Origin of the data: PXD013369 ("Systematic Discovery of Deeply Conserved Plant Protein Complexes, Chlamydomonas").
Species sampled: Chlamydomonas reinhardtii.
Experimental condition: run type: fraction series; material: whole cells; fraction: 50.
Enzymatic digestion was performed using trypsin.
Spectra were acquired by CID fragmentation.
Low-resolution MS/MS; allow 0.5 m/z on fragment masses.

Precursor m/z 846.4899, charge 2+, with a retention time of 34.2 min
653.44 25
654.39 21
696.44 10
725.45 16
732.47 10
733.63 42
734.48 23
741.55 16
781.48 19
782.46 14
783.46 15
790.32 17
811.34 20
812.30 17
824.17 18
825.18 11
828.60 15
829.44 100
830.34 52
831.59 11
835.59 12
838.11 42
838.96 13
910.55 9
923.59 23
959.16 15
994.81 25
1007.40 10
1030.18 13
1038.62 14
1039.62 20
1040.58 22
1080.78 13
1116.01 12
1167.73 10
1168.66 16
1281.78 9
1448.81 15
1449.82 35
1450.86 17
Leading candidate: IIGQLEEQGAPAKLPK
Estimated probability: 99%
Could also be: nothing close
PTMs: none; Calculated mass: 1690.9618 Da; Precursor error: +2.1 ppm; Bonds covered: 7 of 15; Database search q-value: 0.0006; Taxon: Chlamydomonas reinhardtii; Measured neutral mass: 1690.965 Da; Stretches of unproven order: G3-L5, G9-A10, P11-L14, P15-K16
Peaks accounted for:
653.44 25 y6
654.39 21 b6
696.44 10 ?
725.45 16 ?
732.47 10 ?
733.63 42 y14^2
734.48 23 ?
741.55 16 ?
781.48 19 y8
782.46 14 ?
783.46 15 b7
790.32 17 ?
811.34 20 ?
812.30 17 ?
824.17 18 ?
825.18 11 ?
828.60 15 ?
829.44 100 ?
830.34 52 ?
831.59 11 ?
835.59 12 ?
838.11 42 ?
838.96 13 ?
910.55 9 ?
923.59 23 ?
959.16 15 ?
994.81 25 ?
1007.40 10 ?
1030.18 13 ?
1038.62 14 y10
1039.62 20 b10
1040.58 22 ?
1080.78 13 ?
1116.01 12 ?
1167.73 10 y11
1168.66 16 ?
1281.78 9 ?
1448.81 15 b14
1449.82 35 ?
1450.86 17 ?